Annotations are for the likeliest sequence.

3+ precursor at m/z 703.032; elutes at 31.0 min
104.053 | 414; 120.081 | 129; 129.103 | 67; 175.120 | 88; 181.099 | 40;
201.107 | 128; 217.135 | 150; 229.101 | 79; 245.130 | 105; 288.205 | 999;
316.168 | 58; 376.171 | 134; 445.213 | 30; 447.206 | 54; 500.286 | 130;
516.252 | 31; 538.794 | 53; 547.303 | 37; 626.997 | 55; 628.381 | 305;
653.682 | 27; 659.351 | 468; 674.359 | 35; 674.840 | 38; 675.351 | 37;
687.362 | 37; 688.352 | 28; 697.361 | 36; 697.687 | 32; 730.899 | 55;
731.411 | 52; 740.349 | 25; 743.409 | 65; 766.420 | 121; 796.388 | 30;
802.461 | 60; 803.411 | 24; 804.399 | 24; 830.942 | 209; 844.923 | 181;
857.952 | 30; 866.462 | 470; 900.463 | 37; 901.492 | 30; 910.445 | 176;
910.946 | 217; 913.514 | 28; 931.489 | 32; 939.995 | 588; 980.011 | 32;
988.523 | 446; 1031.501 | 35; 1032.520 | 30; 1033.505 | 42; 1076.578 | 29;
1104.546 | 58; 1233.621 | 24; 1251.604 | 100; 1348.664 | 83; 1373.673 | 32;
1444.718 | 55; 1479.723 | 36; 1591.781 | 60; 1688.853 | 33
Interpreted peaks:
| m/z | ion |
|---|---|
| 104.053 | M immonium |
| 120.081 | F immonium |
| 175.120 | y1 |
| 201.107 | a2 |
| 217.135 | internal PF-28 |
| 229.101 | b2 |
| 245.130 | internal PF |
| 288.205 | y2 |
| 316.168 | internal PFA |
| 376.171 | b3 |
| 445.213 | internal PFAE |
| 447.206 | b4 |
| 500.286 | y4 |
| 516.252 | b9^2+ |
| 538.794 | y9^2+ |
| 626.997 | y16^3+ |
| 628.381 | y5 |
| 659.351 | y17^3+ |
| 674.359 | y11^2+ |
| 697.361 | prec-17^3+ |
| 730.899 | y12^2+ |
| 740.349 | b13^2+ |
| 743.409 | y6 |
| 766.420 | y13^2+ |
| 804.399 | b14^2+ |
| 830.942 | y14^2+ |
| 857.952 | y15-17^2+ |
| 866.462 | y15^2+ |
| 910.445 | b16^2+ |
| 910.946 | b16^2+ isotope |
| 913.514 | y8 |
| 931.489 | y16-17^2+ |
| 939.995 | y16^2+ |
| 980.011 | y17-17^2+ |
| 988.523 | y17^2+ |
| 1031.501 | b9 |
| 1076.578 | y9 |
| 1251.604 | b11 |
Suggested sequence: MPFAEAIRDYGLDKPDIR [0.99]
PTMs: none | Formula: C94H147N25O28S | Calculated mass: 2106.0568 Da | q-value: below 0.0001 | Protein match: Aspartate--tRNA(Asp/Asn) ligase (aspS, A0A4P6HGZ5) | Protein positions: 287-304

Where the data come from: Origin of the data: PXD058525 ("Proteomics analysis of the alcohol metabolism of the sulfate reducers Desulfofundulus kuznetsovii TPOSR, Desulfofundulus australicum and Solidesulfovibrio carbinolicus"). Sample conditions: material: cells; genotype: wild type; treatment: electron donor: ethanol; dose: 20 mM; medium: sulfate basal medium with cobalt and vitamin B12; time: mid-exponential phase. The proteins were cleaved with trypsin. Measured on Orbitrap Exploris 480 (HCD).